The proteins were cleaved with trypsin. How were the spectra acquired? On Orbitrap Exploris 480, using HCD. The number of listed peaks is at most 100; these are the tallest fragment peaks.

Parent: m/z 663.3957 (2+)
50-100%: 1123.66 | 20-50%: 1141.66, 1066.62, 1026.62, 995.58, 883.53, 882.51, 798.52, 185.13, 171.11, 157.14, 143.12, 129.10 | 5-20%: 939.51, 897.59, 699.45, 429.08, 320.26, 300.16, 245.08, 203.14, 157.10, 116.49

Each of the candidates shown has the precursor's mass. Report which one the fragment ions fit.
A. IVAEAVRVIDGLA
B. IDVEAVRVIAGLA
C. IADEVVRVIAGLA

Answer: C, IADEVVRVIAGLA. Count the b and y ions that match: 3 for A, 7 for B and 12 for C.

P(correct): 0.99
Ion assignments: internal GL-CO 143.12, a2 157.14, internal GL 171.11, b2 185.13, y2 203.14, internal DE 245.08, b3 300.16, y7 699.45, y8 798.52, b8 882.51, y9 897.59, b9 995.58, y10 1026.62, b10 1066.62, b11 1123.66, y11 1141.66